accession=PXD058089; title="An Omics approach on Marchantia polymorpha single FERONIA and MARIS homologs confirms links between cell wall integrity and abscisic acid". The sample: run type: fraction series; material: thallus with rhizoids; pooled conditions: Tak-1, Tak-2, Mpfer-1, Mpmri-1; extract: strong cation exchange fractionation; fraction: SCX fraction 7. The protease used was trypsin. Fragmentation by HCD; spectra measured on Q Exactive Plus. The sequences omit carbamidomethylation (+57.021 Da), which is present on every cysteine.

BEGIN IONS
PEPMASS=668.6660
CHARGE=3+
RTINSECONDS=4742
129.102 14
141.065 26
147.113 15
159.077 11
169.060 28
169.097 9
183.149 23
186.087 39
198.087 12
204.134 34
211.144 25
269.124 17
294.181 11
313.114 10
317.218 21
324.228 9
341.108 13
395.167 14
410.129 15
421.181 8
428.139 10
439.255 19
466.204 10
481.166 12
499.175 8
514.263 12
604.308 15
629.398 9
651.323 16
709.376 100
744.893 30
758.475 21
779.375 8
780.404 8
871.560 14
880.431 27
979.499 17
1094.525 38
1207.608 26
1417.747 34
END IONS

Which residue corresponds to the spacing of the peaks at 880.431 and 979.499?
Delta = 99.068; match: valine (V) (residue mass 99.068).

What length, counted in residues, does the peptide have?
19 residues.

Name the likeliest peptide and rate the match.
ANGDSAAPLLDVTQHGYFK
Match probability: 99%

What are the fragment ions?
709.376 (y12^2); 186.087 (b2); 1094.525 (y9); 1417.747 (y12); 744.893 (y13^2); 169.060 (b2-17); 880.431 (y7); 1207.608 (y10); 141.065 (SA-18 internal); 211.144 (PL internal); 183.149 (PL-28 internal); 439.255 (PLLD internal); 979.499 (y8); 651.323 (y5); 147.113 (y1); 604.308 (y10^2); 129.102 (y1-18); 341.108 (b4-17); 514.263 (y4); 294.181 (y2); 159.077 (SA internal); 428.139 (b5-17); 324.228 (PLL internal); 169.097 (AP internal); 779.375 (y6); 499.175 (b6-17)